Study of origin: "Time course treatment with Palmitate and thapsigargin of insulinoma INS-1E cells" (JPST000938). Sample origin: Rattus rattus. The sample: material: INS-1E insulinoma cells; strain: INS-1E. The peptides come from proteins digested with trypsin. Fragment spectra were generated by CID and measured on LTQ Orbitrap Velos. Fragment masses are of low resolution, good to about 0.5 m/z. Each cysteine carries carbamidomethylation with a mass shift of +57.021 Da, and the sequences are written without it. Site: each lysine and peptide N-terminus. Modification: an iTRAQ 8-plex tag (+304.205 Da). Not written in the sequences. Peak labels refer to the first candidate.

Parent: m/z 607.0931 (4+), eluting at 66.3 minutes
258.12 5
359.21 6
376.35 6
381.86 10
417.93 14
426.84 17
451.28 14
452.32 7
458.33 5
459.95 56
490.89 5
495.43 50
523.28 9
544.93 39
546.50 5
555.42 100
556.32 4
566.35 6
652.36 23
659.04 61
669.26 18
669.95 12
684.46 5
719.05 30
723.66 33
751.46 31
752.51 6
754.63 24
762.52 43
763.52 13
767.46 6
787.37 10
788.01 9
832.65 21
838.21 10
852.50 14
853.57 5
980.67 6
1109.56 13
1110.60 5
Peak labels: 451.28 = y1, 566.35 = y2, 762.52 = y4, 381.86 = y4 2+, 459.95 = y5 2+, 544.93 = y7 2+, 659.04 = y9 2+, 723.66 = y10 2+, 787.37 = y11 2+, 838.21 = y12 2+, 452.32 = b1, 523.28 = b2, 652.36 = b3, 751.46 = b4, 376.35 = b4 2+, 852.50 = b5, 426.84 = b5 2+, 980.67 = b6, 490.89 = b6 2+, 1109.56 = b7, 555.42 = b7 2+, 669.26 = b9 2+, 719.05 = b10 2+, 754.63 = b11 2+, 832.65 = b12 2+, 495.43 = y6 2+ or a2, 752.51 = b4 13C, 763.52 = y4 13C, 853.57 = b5 13C, 1110.60 = b7 13C
Sequences that fit:
1. FAEVTQEVEVARPVDK [99%]
Molecular formula: C94[13C]14H177N27[15N]2O33; Mass error: -1.7 ppm; Matched intensity: 91%; Bonds covered: 13 of 15; Observed mass: 2424.343 Da